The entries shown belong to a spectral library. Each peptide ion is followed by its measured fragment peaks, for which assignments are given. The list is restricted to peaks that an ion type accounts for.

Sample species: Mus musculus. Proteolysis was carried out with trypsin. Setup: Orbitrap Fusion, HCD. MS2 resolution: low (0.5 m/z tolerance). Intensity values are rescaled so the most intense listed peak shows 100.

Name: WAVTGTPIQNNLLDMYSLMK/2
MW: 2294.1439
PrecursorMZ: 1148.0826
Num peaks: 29
129.1 39 y1-H2O
136.1 27 Y immonium
230.1 38 a2
258.1 100 b2
278.2 26 y2
339.2 22 b3-H2O
357.1 33 b3
430.3 23 a4
440.3 21 b4-H2O
458.3 22 b4
478.3 29 y4
515.3 24 b5
598.3 43 b6-H2O
614.4 18 y10^2
616.3 25 b6
641.3 21 y5
772.4 32 y6
808.4 23 b8-H2O
840.4 34 y14^2
887.4 32 y7
910.5 19 y16-H2O^2
1000.5 35 y8
1001.7 26 y8 M+1
1113.6 24 y9
1138.8 31 p-H2O^2
1341.7 29 y11
1469.7 19 y12
1679.9 27 y14
1680.9 24 y14 M+1
Est. probability: 0.99

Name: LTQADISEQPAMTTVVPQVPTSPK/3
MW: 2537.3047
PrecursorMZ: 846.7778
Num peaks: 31
129.1 14 y1-H2O
147.1 8 y1
187.2 14 a2
215.1 9 b2
226.1 11 y2-H2O
244.1 11 y2
315.2 9 a3 or y6^2
325.2 16 b3-H2O
414.2 9 b4
427.4 31 y8^2
529.3 41 y5 or b5
542.3 8 b10^2
610.4 9 y6-H2O
628.5 14 y6
642.3 19 b6
794.0 19 b15^2
853.5 100 y8
854.5 39 y8 M+1
935.5 10 y9-NH3
952.6 37 y9
953.6 17 y9 M+1
969.4 11 b9-NH3
986.6 21 b9
987.6 14 b9 M+1
1051.6 15 y10
1089.6 8 y21-H2O^2
1152.7 11 y11
1154.6 14 b11
1155.5 11 b11 M+1
1253.7 9 y12
1254.8 8 y12 M+1
Est. probability: 0.99

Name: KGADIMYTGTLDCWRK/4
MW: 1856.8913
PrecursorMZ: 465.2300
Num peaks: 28
129.2 31 y1-H2O or b3^2
136.1 100 Y immonium
147.1 19 y1
159.1 17 W immonium
229.2 19 a3
354.3 22 y5^2 or b4-H2O
372.2 32 b4
432.2 19 b8-NH3^2 or b8-H2O^2
485.3 55 b5
486.3 20 b5 M+1
489.9 42 y8^2
540.5 39 y9^2
592.3 22 y4
616.4 31 b6
617.4 14 b6 M+1
622.0 20 y10^2
707.3 46 y5
708.4 16 y5 M+1
820.4 21 y6
821.4 12 y6 M+1
921.5 8 y7
922.5 4 y7 M+1
961.5 3 y8-NH3
978.5 24 y8
979.5 13 y8 M+1
1021.5 4 b10-NH3
1079.6 7 y9
1080.5 5 y9 M+1
Est. probability: 0.99